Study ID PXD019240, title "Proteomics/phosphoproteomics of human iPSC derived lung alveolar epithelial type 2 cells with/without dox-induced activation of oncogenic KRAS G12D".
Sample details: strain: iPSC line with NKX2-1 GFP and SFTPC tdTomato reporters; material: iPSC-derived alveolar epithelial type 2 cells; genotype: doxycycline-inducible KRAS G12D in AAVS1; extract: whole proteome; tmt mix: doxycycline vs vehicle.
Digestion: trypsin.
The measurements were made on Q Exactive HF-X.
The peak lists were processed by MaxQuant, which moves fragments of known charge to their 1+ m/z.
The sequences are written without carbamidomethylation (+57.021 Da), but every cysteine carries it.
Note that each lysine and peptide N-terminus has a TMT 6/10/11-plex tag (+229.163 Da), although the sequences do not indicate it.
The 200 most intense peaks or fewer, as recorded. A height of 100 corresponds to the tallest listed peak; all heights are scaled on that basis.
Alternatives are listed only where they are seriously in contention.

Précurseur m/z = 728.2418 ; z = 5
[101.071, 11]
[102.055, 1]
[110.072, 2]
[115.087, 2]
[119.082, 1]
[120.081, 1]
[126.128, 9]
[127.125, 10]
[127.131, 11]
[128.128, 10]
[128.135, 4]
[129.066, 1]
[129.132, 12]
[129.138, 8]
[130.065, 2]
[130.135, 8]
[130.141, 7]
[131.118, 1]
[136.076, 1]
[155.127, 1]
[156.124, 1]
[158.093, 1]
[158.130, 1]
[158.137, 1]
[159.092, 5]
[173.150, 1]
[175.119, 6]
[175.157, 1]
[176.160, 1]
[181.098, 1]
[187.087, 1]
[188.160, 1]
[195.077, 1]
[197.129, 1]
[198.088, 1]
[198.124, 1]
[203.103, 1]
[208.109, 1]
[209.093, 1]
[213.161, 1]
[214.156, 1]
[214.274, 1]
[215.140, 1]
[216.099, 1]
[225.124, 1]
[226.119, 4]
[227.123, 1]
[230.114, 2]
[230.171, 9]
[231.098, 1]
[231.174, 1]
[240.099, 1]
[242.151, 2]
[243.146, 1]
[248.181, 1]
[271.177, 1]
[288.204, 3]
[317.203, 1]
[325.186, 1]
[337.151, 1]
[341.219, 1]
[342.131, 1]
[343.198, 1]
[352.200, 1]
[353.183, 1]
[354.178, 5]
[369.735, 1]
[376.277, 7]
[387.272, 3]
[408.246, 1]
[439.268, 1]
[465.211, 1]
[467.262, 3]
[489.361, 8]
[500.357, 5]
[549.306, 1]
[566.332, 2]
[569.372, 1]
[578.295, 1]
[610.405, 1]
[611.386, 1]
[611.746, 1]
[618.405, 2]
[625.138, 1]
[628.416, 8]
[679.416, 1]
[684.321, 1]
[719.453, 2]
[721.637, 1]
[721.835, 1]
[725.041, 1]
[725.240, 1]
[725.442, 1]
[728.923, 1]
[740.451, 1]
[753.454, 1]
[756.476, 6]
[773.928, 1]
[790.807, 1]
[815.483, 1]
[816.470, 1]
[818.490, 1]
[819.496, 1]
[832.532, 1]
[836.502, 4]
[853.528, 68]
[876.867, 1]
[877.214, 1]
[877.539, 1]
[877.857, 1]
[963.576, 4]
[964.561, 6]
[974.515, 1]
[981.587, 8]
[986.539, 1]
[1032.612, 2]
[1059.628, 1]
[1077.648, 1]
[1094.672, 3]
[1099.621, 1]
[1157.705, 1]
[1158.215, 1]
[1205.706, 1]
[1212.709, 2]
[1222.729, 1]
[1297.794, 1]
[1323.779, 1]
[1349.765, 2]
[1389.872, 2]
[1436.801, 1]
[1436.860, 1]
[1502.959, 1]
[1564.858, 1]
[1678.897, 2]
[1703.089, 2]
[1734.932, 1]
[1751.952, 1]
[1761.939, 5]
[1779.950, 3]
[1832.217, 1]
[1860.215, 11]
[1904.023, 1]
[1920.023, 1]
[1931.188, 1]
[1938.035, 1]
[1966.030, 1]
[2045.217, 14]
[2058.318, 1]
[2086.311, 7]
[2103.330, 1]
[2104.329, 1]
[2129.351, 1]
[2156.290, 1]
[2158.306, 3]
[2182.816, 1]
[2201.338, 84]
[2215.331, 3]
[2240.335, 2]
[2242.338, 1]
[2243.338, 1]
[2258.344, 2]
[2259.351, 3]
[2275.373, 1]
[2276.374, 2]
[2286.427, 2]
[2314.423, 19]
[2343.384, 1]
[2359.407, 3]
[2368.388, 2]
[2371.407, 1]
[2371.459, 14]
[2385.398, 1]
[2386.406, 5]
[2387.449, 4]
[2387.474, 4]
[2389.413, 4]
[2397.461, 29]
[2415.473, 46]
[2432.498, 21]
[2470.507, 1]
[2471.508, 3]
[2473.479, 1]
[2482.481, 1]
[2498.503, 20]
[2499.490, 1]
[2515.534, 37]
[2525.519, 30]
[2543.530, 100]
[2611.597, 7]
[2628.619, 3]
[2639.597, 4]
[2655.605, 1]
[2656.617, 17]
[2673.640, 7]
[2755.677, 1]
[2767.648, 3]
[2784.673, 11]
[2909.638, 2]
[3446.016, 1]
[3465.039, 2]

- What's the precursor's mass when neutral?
  Using (m/z − 1.00728) × 5, the mass is 3636.173 Da.

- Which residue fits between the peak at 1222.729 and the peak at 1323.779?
  For a gap of 101.050, the match is threonine (T), with residue mass 101.048.

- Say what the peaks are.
  Q immonium = 101.071 | E immonium = 102.055 | reporter = 126.128 | reporter = 127.125 | reporter = 127.131 | reporter = 128.128 | reporter = 128.135 | reporter = 129.132 | reporter = 129.138 | reporter = 130.135 | reporter = 130.141 | y1-NH3 = 158.093 | y1 = 175.119 | int IT-H2O = 197.129 | int QP-CO = 198.124 | int LV = 213.161 | int QI-CO = 214.156 | int IT = 215.140 | int QP = 226.119 | int QP 13C = 227.123 | int TQ = 230.114 | intact tag = 230.171 | intact tag 13C = 231.174 | int QI = 242.151 | y2-NH3 = 271.177 | y2 = 288.204 | b1 = 317.203 | int ITQ-H2O = 325.186 | int QLV = 341.219 | int PED = 342.131 | int ITQ = 343.198 | int QPQ = 354.178 | y3 = 387.272 | int QIQP = 467.262 | y4 = 500.357 | int PQQLV = 566.332 | y5-NH3 = 611.386 | y5 = 628.416 | int PQQLVL = 679.416 | int PEDITQ = 684.321 | y6 = 756.476 | b4 = 832.532 | y7-NH3 = 836.502 | y7 = 853.528 | y8-NH3 = 964.561 | y8 = 981.587 | b6 = 1032.612 | y9-NH3 = 1077.648 | y9 = 1094.672 | b13++ = 1157.705 | b13++ 13C = 1158.215 | y10-NH3 = 1205.706 | y10 = 1222.729 | y11 = 1323.779 | b7 = 1389.872 | y12 = 1436.860 | b8 = 1502.959 | a9 = 1832.217 | b9 = 1860.215 | a11 = 2058.318 | b11 = 2086.311 | b12 = 2201.338 | a13 = 2286.427 | b13 = 2314.423 | a14 = 2387.474 | b14-H2O = 2397.461 | b14 = 2415.473 | a15 = 2515.534 | b15-H2O = 2525.519 | b15 = 2543.530 | a16 = 2628.619 | b16-NH3 = 2639.597 | b16 = 2656.617 | b17-NH3 = 2767.648 | b17 = 2784.673

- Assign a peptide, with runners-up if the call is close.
  SKGTAEKLKPEDITQIQPQQLVLR
Confidence: 99%
Alternative assignments: n/a